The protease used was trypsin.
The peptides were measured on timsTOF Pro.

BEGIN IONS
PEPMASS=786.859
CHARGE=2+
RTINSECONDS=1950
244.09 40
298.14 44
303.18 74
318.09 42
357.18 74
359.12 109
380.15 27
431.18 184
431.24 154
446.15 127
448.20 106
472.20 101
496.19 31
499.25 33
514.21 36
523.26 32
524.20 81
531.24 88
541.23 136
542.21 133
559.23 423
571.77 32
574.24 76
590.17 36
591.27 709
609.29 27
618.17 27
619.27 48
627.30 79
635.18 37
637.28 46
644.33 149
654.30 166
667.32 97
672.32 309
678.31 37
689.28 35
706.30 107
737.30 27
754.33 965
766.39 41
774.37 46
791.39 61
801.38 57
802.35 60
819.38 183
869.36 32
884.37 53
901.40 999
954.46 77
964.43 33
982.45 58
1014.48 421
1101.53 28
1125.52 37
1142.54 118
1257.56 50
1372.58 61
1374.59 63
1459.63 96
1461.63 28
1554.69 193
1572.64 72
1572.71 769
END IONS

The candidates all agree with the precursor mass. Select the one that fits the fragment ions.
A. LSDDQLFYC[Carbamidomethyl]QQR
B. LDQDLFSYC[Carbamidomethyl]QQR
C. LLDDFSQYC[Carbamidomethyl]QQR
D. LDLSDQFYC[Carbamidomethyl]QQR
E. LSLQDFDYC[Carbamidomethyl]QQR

(A)
Matched b and y ions by option: 16 for A, 10 for B, 7 for C, 9 for D and 9 for E.

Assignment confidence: near certain
Peak labels: [(244.09, "DQ internal"), (298.14, "b3-H2O"), (303.18, "y2"), (318.09, "SDD internal"), (357.18, "DQL internal"), (359.12, "DDQ internal"), (431.18, "b4"), (431.24, "y3"), (446.15, "SDDQ internal"), (472.20, "DDQL internal"), (531.24, "a5"), (541.23, "b5-H2O"), (542.21, "b5-NH3"), (559.23, "b5"), (571.77, "y8^2"), (574.24, "y4-NH3"), (591.27, "y4"), (644.33, "a6"), (654.30, "b6-H2O"), (672.32, "b6"), (737.30, "y5-NH3"), (754.33, "y5"), (791.39, "a7"), (801.38, "b7-H2O"), (802.35, "b7-NH3"), (819.38, "b7"), (884.37, "y6-NH3"), (901.40, "y6"), (964.43, "b8-H2O"), (982.45, "b8"), (1014.48, "y7"), (1125.52, "y8-NH3"), (1142.54, "y8"), (1257.56, "y9"), (1372.58, "y10"), (1459.63, "y11"), (1572.71, "parent")]